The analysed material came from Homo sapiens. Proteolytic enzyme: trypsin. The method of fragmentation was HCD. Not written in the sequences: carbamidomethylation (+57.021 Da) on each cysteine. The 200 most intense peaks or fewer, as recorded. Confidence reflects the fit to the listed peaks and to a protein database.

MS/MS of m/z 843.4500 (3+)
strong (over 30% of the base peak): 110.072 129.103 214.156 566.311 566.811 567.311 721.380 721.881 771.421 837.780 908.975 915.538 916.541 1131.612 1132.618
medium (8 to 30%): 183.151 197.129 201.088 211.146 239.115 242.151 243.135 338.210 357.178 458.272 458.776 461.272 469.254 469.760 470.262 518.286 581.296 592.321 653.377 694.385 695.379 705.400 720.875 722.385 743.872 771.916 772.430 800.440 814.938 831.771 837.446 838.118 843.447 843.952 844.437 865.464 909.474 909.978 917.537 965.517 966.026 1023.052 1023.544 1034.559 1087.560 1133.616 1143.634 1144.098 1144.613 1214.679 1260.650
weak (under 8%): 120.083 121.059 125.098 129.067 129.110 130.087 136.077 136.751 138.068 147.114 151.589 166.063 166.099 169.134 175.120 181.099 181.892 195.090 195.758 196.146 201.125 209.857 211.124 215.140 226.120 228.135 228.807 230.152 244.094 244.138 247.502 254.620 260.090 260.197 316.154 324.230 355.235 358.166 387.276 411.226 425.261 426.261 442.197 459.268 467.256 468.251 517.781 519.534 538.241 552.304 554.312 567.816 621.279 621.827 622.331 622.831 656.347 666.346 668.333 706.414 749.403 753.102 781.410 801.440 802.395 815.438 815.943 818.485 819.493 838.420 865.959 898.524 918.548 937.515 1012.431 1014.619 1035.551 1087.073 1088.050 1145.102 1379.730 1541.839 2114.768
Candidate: QILEN[Deamidated]LSTSPLAEPPHFVEHIR (probable)
Precursor mass error: +8.3 ppm
Source protein: Protein N-terminal asparagine amidohydrolase (NTAN1, Q96AB6)
Location: 248-269
Species: Homo sapiens
Neutral mass: 2527.328 Da
Order taken from the database: Q1-I2, P10-L11, H20-I21
Peak annotations: 110.072 [H immonium], 120.083 [F immonium], 175.120 [y1], 183.151 [int PL-CO], 201.088 [int AE], 201.125 [int LS], 211.146 [int PL], 214.156 [a2], 215.140 [int LE-CO], 242.151 [b2], 243.135 [int LE], 244.138 [int LE isotope], 316.154 [int N[Deamidated]LS], 338.210 [b3-NH3], 355.235 [b3], 358.166 [int LEN[Deamidated]], 411.226 [int PLAE], 425.261 [y3], 467.256 [b4-NH3], 469.254 [y7++], 469.760 [y7++ isotope], 470.262 [y7++ 2nd isotope], 517.781 [y8++], 554.312 [y4], 566.311 [y9++], 566.811 [y9++ isotope], 567.311 [y9++ 2nd isotope], 567.816 [y9++ 3rd isotope], 581.296 [b5-H2O], 621.827 [y10-H2O++], 622.331 [y10-H2O++ isotope], 622.831 [y10-H2O++ 2nd isotope], 653.377 [y5], 666.346 [y11++], 694.385 [b6-H2O], 771.421 [y13++], 781.410 [b7-H2O], 800.440 [y6], 801.440 [y6 isotope], 814.938 [y14++], 815.438 [y14++ isotope], 815.943 [y14++ 2nd isotope], 837.446 [precursor-H2O+++], 837.780 [precursor-H2O+++ isotope], 838.118 [precursor-H2O+++ 2nd isotope], 843.447 [precursor+++], 865.464 [y15++], 865.959 [y15++ isotope], 908.975 [y16++], 909.474 [y16++ isotope], 909.978 [y16++ 2nd isotope], 937.515 [y7], 965.517 [y17++], 966.026 [y17++ isotope], 1023.052 [y18++], 1034.559 [y8], 1087.560 [y19++], 1131.612 [y9], 1132.618 [y9 isotope], 1133.616 [y9 2nd isotope], 1144.098 [y20++], 1260.650 [y10], 1379.730 [b13-H2O], 1541.839 [y13]